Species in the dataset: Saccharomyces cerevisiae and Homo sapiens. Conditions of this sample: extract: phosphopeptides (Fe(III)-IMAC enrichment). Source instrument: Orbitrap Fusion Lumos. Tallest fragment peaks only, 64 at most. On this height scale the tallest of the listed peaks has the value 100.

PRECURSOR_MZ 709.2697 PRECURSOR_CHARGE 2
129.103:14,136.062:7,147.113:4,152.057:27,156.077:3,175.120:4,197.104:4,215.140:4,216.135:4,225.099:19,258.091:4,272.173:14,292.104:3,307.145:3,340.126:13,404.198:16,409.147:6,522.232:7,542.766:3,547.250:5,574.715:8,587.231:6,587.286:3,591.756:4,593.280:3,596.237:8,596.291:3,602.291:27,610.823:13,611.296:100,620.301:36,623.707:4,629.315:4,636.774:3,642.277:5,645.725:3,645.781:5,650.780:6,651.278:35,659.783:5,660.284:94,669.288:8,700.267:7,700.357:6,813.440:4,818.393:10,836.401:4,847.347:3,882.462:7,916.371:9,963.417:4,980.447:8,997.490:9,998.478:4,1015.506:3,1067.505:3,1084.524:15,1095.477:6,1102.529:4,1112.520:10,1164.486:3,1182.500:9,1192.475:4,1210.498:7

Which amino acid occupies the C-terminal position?
Lysine (K).

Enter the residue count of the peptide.
11 residues.

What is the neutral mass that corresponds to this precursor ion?
From (m/z − 1.00728) × 2 we get 1416.525 Da.

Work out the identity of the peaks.
129.103 [y1-H2O+]; 147.113 [y1+]; 197.104 [a2+]; 225.099 [b2+]; 307.145 [y2+]; 340.126 [b3+]; 404.198 [y3+]; 409.147 [b4-H3PO4+]; 522.232 [b5-H3PO4+]; 587.231 [b10-H3PO4++]; 591.756 [y10-H3PO4++]; 629.315 [y5-H3PO4+]; 660.284 [parent-H3PO4++]; 700.267 [parent-H2O++]; 700.357 [y6-H3PO4+]; 813.440 [y7-H3PO4+]; 847.347 [b7+]; 916.371 [b8-H3PO4+]; 980.447 [y8-H3PO4+]; 1095.477 [y9-H3PO4+]; 1182.500 [y10-H3PO4+]

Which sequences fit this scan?
- HSDS[Phospho]IARS[Phospho]PC[Carbamidomethyl]K - 99%

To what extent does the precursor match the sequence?
theoretical_mz=709.2702; error=-0.7 ppm.

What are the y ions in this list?
y1, y2 and y3.

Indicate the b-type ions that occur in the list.
b2, b3 and b7.

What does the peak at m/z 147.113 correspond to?
The m/z 147.113 peak is y1+, meaning the last residue (K), charge 1+.